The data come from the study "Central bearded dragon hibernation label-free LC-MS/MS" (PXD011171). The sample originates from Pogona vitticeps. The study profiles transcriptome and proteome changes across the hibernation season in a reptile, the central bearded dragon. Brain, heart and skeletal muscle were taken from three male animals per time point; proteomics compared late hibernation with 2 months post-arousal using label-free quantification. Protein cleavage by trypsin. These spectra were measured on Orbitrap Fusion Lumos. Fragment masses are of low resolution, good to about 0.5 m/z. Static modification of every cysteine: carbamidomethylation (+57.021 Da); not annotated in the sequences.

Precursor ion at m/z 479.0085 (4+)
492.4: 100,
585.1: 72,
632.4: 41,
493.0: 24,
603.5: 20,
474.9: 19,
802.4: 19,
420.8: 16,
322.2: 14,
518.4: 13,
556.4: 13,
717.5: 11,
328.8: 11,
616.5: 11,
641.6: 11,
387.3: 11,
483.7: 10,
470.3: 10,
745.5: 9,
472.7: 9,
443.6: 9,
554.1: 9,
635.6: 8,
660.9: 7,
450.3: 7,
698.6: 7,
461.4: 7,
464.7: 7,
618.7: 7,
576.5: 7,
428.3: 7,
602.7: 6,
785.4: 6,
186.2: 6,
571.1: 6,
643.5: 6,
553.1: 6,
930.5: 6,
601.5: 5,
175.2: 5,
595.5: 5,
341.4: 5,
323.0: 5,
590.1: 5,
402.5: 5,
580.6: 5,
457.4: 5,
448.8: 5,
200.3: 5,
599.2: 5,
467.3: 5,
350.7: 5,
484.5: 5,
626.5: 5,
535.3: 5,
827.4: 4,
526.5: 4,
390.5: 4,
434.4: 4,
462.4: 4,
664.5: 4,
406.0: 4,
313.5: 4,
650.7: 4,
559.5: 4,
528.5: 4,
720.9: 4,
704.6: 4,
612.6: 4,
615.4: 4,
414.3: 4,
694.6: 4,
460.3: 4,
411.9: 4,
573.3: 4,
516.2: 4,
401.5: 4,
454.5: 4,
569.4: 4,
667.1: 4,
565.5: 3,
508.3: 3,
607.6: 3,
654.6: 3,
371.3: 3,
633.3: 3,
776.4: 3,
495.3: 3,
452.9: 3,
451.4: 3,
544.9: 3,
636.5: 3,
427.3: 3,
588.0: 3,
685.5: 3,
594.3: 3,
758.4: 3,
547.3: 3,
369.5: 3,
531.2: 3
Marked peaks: y1 +R (175.2); y5 (643.5); y5++ (322.2); y8++ +PQD (492.4); y8+++ (328.8); y9++ +K (556.4); y10++ +G (585.1); y11++ +I (641.6); b3 +RTE (387.3); b4 +M (518.4); b5 +N (632.4); b6 +I (745.5); b7 +G (802.4); b8 +K (930.5); a6 (717.5); parent-H2O++++ (474.9); b5 iso1 (633.3)
Peptide matches: {"RTEMNIGKPQDQALRR": "99%"}
Explained intensity: 45%
Cleavages seen: 8 of 15
From protein: Septin-9 isoform X1 (SEPTIN9, A0A6J0T3T9)
Organism: Pogona vitticeps
Order not shown by the fragments: R1-E3, P9-D11, Q12-R15